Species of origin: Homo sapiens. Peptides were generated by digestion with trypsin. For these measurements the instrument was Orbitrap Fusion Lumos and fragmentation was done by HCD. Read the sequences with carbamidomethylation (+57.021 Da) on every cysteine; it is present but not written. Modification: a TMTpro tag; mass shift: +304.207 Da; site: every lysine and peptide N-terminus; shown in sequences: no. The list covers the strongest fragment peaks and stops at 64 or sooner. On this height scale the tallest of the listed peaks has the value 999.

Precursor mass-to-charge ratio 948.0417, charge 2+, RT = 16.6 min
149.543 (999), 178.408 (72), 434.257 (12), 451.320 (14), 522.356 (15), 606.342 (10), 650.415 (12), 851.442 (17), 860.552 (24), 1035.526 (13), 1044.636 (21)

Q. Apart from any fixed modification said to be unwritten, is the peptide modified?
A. None to report.

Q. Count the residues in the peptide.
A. Number of residues: 13.

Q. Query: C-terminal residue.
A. K = lysine.

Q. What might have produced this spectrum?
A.
1) EATGTSPSPLQAK	90%

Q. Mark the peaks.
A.
m/z 434.26: b1
m/z 451.32: y1
m/z 522.36: y2
m/z 606.34: b3
m/z 650.42: y3
m/z 851.44: b6
m/z 860.55: y5
m/z 1035.53: b8
m/z 1044.64: y7